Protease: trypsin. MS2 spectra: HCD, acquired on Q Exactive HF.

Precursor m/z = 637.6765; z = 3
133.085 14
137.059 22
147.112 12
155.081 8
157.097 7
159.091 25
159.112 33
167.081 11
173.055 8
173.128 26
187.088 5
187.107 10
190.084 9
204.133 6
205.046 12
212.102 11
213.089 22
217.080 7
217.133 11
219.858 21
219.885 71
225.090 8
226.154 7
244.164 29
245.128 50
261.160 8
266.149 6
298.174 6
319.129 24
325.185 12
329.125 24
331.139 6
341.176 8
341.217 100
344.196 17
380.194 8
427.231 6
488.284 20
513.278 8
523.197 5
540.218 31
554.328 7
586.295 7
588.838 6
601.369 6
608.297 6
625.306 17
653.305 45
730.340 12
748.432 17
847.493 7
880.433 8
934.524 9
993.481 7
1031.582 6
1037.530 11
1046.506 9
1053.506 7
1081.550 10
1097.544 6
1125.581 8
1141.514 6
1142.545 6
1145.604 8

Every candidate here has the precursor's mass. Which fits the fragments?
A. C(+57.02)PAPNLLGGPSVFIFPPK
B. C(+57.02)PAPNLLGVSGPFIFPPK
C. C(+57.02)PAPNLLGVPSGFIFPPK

It's A: C(+57.02)PAPNLLGGPSVFIFPPK. The matched b and y ions number 13 for A, 9 for B and 9 for C.

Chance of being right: 99%
Fragment matches: 341.22 (y3); 653.31 (b6); 540.22 (b5); 244.16 (y2); 329.13 (b3); 488.28 (y4); 748.43 (y6); 625.31 (a6); 147.11 (y1); 325.19 (int(PNL)); 212.10 (int(GGP)); 934.52 (y8); 1046.51 (b11-H2O); 880.43 (b9); 226.15 (y2-H2O); 847.49 (y7); 1031.58 (y9); 601.37 (y5); 266.15 (int(PAP)); 523.20 (b5-NH3)